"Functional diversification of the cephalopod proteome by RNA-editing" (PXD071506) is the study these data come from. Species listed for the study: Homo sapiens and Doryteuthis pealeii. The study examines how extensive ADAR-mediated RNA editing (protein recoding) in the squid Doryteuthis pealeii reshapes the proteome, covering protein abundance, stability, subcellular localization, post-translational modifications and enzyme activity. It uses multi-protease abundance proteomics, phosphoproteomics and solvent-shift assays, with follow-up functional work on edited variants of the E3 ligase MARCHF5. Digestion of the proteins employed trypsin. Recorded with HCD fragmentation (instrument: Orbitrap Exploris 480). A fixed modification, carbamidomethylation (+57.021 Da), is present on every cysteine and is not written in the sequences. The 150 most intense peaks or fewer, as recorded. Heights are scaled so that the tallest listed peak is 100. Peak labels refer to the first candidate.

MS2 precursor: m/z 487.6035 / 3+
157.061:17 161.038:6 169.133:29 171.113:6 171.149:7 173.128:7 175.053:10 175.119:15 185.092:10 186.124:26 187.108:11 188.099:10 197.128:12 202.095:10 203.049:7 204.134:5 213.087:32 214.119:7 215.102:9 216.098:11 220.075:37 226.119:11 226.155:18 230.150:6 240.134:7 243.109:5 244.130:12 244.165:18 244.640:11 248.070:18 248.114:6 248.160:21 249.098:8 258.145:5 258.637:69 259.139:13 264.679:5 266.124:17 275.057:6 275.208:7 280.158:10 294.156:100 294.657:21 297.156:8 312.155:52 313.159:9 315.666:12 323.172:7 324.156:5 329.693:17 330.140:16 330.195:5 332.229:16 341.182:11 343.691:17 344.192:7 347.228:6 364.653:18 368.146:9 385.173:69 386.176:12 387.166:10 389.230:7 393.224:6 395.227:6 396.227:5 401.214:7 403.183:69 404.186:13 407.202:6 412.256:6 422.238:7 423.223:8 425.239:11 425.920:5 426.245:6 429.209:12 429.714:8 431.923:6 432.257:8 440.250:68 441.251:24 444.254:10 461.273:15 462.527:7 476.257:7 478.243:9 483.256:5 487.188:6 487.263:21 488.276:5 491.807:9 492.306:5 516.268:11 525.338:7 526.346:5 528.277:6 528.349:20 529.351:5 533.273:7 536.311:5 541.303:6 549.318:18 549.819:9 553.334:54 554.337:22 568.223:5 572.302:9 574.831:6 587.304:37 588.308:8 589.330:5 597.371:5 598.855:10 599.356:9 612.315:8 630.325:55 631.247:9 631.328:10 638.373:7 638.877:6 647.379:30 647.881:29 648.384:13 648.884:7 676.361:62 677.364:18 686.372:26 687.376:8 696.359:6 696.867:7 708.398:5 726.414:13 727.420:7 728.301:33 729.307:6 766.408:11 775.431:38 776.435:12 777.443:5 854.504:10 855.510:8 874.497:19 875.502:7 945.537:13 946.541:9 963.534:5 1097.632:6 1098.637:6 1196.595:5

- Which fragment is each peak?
    248.16 y2
  347.23 y3
  461.27 y4
  589.33 y5
  676.36 y6
  775.43 y7
  874.50 y8
  945.54 y9
  266.12 b2
  403.18 b3
  202.10 b3²⁺
  516.27 b4
  258.64 b4²⁺
  587.30 b5
  294.16 b5²⁺
  686.37 b6
  343.69 b6²⁺
  393.22 b7²⁺
  230.15 y2-H2O
  572.30 y5-NH3
  248.11 b2-H2O
  249.10 b2-NH3
  385.17 b3-H2O
  488.28 a4
  330.14 internal SQN
  429.21 internal VSQN
  259.14 b4²⁺ M+1
  294.66 b5²⁺ M+1
  344.19 b6²⁺ M+1
  386.18 b3-H2O M+1
  404.19 b3 M+1
  588.31 b5 M+1
  677.36 y6 M+1
  687.38 b6 M+1
  776.44 y7 M+1
  777.44 y7 M+2
  875.50 y8 M+1
  946.54 y9 M+1

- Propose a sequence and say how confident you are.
  HQHIAVVSQNVTK
Probability: 99%

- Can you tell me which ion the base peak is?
  The identity of the m/z 294.156 peak is b5²⁺: the first 5 residues (HQHIA), charge 2+.

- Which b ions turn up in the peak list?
  b2, b3, b4, b5, b6 and b7.

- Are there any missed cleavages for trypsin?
  Zero.